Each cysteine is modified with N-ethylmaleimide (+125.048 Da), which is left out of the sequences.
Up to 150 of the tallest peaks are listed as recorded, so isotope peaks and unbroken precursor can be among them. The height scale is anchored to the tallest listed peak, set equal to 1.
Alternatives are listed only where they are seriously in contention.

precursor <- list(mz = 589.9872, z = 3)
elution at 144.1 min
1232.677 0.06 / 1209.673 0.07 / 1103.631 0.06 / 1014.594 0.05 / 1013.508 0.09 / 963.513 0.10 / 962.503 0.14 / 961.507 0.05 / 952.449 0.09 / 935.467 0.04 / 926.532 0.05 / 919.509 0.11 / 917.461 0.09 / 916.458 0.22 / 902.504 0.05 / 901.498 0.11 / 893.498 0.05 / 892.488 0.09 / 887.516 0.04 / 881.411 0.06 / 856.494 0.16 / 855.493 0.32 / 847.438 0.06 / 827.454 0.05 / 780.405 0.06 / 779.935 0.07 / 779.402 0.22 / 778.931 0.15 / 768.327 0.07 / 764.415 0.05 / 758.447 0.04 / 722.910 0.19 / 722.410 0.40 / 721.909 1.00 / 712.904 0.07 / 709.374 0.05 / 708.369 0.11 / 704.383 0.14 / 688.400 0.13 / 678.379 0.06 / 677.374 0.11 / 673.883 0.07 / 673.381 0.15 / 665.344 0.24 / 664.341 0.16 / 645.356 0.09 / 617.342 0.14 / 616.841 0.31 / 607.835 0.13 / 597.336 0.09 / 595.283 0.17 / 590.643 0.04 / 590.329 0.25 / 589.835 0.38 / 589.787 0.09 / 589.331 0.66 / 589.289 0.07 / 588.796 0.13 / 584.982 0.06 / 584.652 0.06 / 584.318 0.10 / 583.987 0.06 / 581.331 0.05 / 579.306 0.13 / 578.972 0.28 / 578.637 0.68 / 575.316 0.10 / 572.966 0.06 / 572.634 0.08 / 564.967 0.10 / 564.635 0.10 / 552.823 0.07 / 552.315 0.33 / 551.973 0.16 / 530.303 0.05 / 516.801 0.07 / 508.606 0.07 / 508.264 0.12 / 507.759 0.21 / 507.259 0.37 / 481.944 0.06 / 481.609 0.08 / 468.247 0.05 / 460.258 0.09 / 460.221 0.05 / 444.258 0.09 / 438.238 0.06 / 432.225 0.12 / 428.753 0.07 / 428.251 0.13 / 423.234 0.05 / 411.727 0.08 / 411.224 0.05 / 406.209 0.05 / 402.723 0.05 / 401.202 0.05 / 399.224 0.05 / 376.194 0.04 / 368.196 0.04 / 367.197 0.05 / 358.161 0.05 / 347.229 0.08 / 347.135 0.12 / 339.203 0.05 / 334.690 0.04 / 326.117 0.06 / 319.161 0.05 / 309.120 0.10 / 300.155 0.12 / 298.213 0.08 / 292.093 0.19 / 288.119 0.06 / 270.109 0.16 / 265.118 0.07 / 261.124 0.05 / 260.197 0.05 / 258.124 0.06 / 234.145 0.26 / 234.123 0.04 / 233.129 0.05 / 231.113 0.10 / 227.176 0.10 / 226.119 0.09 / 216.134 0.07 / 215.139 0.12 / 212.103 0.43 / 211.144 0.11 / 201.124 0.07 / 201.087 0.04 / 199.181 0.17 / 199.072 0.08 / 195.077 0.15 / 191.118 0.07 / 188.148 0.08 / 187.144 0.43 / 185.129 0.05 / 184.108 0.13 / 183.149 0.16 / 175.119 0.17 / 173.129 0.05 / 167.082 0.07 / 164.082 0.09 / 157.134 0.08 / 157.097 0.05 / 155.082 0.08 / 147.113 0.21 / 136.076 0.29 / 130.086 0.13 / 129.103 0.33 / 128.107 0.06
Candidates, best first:
- NPNPIEALSKDEIISK [99%]
PTMs: none; Elemental formula: C77H130N20O27; Calculated monoisotopic mass: 1766.9414 Da; Backbone bonds with an ion: 12 of 15; Neutral mass: 1766.940 Da; Order not fixed by the main ion series: S9-K10, D11-I13
Peak labels: 129.10 = y1-H2O | 130.09 = y1-NH3 | 147.11 = y1 | 184.11 = a2 | 195.08 = b2-NH3 | 212.10 = b2 | 216.13 = y2-H2O | 234.15 = y2 | 309.12 = b3-NH3 | 347.23 = y3 | 358.16 = int DEI | 411.22 = int PIEA | 460.26 = y8(2+) | 481.61 = y13(3+) | 481.94 = y13(3+) iso1 | 516.80 = y9(2+) | 551.97 = y15(3+) | 552.32 = y10(2+) | 583.99 = parent-H2O(3+) | 584.32 = parent-NH3(3+) | 584.65 = parent-NH3(3+) iso1 | 584.98 = parent-NH3(3+) iso2 | 607.84 = y11-H2O(2+) | 616.84 = y11(2+) | 617.34 = y11(2+) iso1 | 673.38 = y12(2+) | 673.88 = y12(2+) iso1 | 704.38 = y6 | 712.90 = y13-H2O(2+) | 721.91 = y13(2+) | 722.41 = y13(2+) iso1 | 722.91 = y13(2+) iso2 | 778.93 = y14(2+) | 827.45 = y15(2+) | 901.50 = y8-H2O | 902.50 = y8-H2O iso1 | 919.51 = y8 | 1103.63 = y10 | 1232.68 = y11
Likely co-fragmented peptide: DTALALGDFTR (2+), giving 175.12 = y1 | 288.12 = b3 | 401.20 = b4 | 423.23 = y3 | 595.28 = y5 | 708.37 = y6 | 779.40 = y7 | 892.49 = y8

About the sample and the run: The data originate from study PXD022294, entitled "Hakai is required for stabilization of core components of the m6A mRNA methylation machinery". Sample species: Drosophila melanogaster. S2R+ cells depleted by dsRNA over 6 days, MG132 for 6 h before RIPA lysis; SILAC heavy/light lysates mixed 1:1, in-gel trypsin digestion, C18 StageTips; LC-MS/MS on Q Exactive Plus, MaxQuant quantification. Recorded for this sample: strain: S2R+; material: cells; genotype: control knockdown (lacZ dsRNA). The sample was digested using trypsin. Spectra from Q Exactive Plus, fragmentation method HCD.